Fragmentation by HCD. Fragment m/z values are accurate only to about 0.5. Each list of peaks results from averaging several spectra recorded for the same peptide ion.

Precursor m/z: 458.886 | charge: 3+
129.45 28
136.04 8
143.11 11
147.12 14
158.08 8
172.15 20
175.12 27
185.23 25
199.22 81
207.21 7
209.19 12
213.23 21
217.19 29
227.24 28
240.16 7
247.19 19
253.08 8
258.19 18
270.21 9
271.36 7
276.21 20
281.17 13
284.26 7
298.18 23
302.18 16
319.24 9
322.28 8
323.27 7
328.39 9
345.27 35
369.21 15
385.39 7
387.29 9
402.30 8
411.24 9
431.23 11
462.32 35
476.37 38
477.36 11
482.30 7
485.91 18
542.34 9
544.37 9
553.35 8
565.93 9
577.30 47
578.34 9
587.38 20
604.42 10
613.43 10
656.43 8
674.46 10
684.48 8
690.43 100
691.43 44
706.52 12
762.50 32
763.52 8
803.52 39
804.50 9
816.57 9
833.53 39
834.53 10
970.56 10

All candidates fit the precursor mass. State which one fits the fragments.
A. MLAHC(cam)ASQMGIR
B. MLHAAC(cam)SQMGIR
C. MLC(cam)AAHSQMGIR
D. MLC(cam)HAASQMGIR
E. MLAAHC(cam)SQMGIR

Answer: D, MLC(cam)HAASQMGIR. How many b and y ions does each candidate match? 12 for A, 10 for B, 11 for C, 16 for D and 10 for E.

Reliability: confident, 99%
What each peak is:
- 175.12: y1
- 217.19: a2
- 227.24: b2-H2O
- 345.27: y3
- 387.29: b3-H2O
- 476.37: y4
- 477.36: y4 isotope
- 485.91: y9(2+)
- 542.34: b4
- 544.37: b10(2+)
- 565.93: y10(2+)
- 587.38: y5-NH3
- 604.42: y5
- 613.43: b5 or y11-H2O(2+)
- 674.46: y6-NH3
- 684.48: b6
- 762.50: y7
- 763.52: y7 isotope
- 833.53: y8
- 834.53: y8 isotope
- 970.56: y9